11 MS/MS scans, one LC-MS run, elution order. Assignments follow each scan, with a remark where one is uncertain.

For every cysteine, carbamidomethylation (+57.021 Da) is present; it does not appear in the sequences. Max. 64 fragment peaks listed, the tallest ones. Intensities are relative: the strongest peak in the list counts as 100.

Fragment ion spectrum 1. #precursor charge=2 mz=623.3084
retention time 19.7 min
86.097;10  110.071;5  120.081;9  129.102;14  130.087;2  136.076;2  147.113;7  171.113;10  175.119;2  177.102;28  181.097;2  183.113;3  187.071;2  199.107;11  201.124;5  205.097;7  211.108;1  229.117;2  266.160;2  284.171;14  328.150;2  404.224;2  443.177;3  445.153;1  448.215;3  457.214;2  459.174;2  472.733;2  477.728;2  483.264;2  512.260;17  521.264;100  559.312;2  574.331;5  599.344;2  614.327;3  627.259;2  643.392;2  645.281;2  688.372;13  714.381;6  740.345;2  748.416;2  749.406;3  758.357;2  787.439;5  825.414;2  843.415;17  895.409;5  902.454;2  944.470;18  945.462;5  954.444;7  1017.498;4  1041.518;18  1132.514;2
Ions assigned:
m/z 688.372: y6
m/z 86.097: immonium L/I
m/z 201.124: a2
m/z 787.439: y7
m/z 574.331: y5
m/z 1017.498: y9
m/z 902.454: y8
m/z 404.224: y3
m/z 459.174: b4
m/z 1132.514: y10
m/z 229.117: b2
m/z 175.119: y1
m/z 211.108: b2-H2O
What it could be:
* LDDDVNAVTQR	high
Matched intensity: 14%
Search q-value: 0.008
Protein's organism: Nezara viridula
Observed mass: 1244.602 Da
Residues whose order the peaks leave open: A7-V8, T9-Q10
Likely also present: GFPTEDTTIHK (2+), giving y1 147.113, b2 205.097, y2 284.171, y6 714.381, y7 843.415, y8 944.470, y9 1041.518

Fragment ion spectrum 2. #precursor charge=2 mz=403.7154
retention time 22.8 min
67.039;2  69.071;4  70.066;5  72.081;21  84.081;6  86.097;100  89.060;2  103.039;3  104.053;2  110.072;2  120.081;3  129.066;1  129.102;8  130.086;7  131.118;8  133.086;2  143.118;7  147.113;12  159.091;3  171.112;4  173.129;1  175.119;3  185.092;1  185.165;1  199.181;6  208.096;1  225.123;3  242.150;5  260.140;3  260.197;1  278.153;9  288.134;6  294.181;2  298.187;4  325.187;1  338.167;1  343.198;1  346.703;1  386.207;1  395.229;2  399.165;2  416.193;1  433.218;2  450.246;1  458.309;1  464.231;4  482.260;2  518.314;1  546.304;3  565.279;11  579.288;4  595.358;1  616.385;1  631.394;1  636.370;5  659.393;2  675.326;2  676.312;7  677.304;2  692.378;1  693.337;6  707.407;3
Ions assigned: nothing assigned
What it could be: no confident match
Observed mass: 805.416 Da

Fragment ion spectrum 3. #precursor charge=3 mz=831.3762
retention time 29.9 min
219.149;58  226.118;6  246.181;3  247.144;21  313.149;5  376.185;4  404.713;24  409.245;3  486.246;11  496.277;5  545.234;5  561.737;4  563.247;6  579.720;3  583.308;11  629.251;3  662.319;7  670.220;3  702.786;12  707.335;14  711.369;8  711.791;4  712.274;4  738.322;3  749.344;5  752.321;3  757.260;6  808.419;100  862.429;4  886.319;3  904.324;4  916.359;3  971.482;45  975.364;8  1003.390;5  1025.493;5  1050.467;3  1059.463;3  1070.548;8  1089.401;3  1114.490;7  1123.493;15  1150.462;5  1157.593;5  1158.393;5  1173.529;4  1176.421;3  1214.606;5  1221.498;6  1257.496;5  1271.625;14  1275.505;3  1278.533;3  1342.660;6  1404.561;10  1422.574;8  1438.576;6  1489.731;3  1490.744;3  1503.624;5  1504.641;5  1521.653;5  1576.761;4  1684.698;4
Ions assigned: nothing assigned
What it could be: not identified
Observed mass: 2491.107 Da

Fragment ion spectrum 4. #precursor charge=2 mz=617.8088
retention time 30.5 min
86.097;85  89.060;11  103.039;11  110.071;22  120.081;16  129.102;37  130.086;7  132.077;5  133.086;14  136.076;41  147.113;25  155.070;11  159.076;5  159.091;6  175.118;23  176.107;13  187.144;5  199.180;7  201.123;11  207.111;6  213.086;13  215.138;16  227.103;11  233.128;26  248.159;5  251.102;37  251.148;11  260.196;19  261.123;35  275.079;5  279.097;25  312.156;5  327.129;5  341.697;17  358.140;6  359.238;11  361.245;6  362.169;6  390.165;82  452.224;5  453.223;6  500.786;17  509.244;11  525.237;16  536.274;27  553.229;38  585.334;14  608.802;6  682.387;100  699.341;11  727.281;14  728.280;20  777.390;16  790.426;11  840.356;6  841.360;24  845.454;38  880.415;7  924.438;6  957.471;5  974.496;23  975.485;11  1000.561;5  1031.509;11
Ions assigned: nothing assigned
What it could be: not identified
Observed mass: 1233.603 Da

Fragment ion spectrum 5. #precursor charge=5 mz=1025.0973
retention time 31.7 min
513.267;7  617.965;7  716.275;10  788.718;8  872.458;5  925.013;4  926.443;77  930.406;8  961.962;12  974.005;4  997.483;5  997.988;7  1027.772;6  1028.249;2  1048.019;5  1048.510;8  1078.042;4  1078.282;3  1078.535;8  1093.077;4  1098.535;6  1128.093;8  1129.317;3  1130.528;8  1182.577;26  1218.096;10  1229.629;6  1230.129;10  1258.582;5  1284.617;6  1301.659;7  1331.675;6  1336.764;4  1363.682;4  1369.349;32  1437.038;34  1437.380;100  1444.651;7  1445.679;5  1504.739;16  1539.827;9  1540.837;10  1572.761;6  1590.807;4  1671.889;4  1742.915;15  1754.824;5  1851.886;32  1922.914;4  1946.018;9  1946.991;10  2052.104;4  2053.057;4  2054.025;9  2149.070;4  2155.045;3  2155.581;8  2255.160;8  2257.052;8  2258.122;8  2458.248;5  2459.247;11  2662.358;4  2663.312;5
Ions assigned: nothing assigned
What it could be: no reliable match
Observed mass: 5120.450 Da

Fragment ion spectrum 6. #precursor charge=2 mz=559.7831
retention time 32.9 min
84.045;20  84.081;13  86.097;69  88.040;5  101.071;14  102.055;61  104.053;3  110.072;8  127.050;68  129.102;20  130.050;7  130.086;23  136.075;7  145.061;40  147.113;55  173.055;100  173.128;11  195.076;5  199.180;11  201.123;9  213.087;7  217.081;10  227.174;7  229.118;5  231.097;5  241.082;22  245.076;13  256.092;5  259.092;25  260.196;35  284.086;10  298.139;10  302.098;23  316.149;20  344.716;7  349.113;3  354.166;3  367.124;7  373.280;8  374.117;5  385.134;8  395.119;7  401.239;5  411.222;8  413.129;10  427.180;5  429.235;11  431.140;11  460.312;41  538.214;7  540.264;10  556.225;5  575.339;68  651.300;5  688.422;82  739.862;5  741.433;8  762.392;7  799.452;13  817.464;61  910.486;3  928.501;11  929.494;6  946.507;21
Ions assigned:
m/z 86.097: immonium L/I
m/z 127.050: b2-H2O
m/z 102.055: immonium E
m/z 147.113: y1
m/z 145.061: b2
m/z 260.196: y2
m/z 130.086: y1-NH3
m/z 302.098: internal GED
m/z 129.102: y1-H2O
m/z 84.045: immonium E-H2O
m/z 84.081: immonium K-NH3
m/z 284.086: internal GED-H2O
m/z 88.040: immonium D
m/z 256.092: b3-H2O
What it could be:
* SGEDVEIEIK	low
Observed mass: 1117.552 Da

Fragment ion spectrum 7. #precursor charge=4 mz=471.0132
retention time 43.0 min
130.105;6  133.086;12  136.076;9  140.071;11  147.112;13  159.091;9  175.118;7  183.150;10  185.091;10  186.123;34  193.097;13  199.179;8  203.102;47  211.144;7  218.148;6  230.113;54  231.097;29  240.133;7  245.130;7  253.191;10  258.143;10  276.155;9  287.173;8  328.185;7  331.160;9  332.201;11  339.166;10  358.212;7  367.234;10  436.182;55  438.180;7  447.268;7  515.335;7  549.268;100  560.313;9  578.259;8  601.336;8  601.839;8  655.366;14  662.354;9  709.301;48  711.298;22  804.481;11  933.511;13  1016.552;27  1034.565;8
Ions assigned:
m/z 549.268: y4
m/z 436.182: y3
m/z 186.123: b2
m/z 147.112: y1
m/z 133.086: b3-H2O++
m/z 258.143: y2-H2O
m/z 662.354: y5
m/z 276.155: y2
m/z 601.839: b11-H2O++ M+1
m/z 601.336: b11-H2O++
m/z 447.268: internal PIVH
m/z 358.212: internal PFL
What it could be:
* GKPIVHPFLETLLCEK	high
Matched intensity: 36%
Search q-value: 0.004
Protein's organism: Nezara viridula
Observed mass: 1880.024 Da
Residues whose order the peaks leave open: G1-K2, P3-T11

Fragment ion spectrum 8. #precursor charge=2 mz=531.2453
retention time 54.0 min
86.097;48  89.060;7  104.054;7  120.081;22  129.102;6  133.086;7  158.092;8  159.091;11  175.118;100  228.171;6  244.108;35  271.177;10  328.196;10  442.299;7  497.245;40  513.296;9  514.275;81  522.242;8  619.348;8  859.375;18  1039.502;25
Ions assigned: nothing assigned
What it could be: not identified
Observed mass: 1060.476 Da

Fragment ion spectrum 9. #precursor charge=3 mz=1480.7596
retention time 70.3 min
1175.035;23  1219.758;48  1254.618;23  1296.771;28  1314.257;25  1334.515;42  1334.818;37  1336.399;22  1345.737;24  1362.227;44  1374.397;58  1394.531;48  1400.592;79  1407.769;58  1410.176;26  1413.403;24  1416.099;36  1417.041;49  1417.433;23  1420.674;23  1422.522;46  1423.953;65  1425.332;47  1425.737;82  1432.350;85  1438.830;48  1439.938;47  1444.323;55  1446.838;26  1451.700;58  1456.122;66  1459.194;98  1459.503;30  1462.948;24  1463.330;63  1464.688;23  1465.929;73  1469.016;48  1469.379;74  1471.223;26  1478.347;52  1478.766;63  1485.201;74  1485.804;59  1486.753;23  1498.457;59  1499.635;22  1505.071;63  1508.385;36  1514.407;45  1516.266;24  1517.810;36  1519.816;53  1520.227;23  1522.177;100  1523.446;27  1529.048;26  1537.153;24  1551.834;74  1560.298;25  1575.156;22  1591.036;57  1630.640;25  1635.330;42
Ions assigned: nothing assigned
What it could be: none found
Observed mass: 4439.257 Da

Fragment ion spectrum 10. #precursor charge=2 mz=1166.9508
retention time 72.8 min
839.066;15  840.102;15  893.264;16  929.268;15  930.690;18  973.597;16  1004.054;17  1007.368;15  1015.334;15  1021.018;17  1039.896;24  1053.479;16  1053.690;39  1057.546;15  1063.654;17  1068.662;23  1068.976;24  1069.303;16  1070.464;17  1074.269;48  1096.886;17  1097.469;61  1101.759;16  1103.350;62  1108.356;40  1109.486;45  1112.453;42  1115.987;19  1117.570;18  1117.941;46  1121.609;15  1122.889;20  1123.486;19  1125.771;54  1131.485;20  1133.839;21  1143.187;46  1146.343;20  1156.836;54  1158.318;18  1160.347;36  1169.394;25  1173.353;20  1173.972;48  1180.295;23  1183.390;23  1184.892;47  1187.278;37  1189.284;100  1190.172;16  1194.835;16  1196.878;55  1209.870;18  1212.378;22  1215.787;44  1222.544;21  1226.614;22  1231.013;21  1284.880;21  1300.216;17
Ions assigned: nothing assigned
What it could be: unidentified
Observed mass: 2331.887 Da

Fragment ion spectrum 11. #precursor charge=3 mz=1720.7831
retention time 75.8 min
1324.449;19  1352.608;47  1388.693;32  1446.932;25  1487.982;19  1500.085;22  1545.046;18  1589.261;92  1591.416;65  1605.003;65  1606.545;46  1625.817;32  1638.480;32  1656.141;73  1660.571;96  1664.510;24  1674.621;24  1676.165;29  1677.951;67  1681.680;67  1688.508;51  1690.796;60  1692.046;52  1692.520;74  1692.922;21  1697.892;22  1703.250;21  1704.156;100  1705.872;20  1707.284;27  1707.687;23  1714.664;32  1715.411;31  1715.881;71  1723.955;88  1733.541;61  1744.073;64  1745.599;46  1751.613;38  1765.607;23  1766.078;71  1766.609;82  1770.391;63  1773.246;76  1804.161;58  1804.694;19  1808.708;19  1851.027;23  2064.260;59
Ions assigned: nothing assigned
What it could be: unknown
Observed mass: 5159.327 Da

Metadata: The sample derives from Nezara viridula. Conditions of this sample: material: salivary glands; sex and stage: mature female; extract: soluble protein extract, trypsin digest. Digested with trypsin. MS used: Q Exactive Plus.